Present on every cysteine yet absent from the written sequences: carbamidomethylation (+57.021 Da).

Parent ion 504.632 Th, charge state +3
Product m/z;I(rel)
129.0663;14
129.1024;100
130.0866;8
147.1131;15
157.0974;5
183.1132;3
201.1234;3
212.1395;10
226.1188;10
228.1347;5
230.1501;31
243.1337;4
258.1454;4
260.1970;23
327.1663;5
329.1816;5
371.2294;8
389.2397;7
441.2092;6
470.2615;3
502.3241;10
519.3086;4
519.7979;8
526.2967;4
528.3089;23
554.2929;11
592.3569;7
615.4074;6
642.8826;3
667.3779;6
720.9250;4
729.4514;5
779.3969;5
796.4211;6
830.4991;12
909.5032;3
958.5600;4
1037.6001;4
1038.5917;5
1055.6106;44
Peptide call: AGVTKPQTNLLELK
Reliability: very strong
Modifications: none; Monoisotopic mass: 1510.8719 Da; Bonds covered: 13 of 13; Observed mass: 1510.874 Da; Order not fixed by the main ion series: none
Explained peaks:
129.0663  b2
129.1024  y1-H2O
130.0866  y1-NH3
147.1131  y1
157.0974  internal-GV
183.1132  internal-VT-H2O
201.1234  internal-VT
212.1395  internal-TK-H2O
226.1188  internal-PQ
228.1347  b3
230.1501  internal-TK
243.1337  internal-LE
258.1454  internal-GVT
260.1970  y2
327.1663  internal-PQT
329.1816  b4
371.2294  y3-H2O
389.2397  y3
441.2092  internal-PQTN
470.2615  internal-NLLE
502.3241  y4
519.3086  y9-H2O(2+)
519.7979  y9-NH3(2+)
528.3089  y9(2+)
554.2929  internal-PQTNL
592.3569  y10(2+)
615.4074  y5
642.8826  y11(2+)
667.3779  internal-PQTNLL
720.9250  y13(2+)
729.4514  y6
830.4991  y7
958.5600  y8
1037.6001  y9-H2O
1038.5917  y9-NH3
1055.6106  y9

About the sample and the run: Recorded for this sample: run type: standard. Ions fragmented via HCD. Material: synthetic peptides.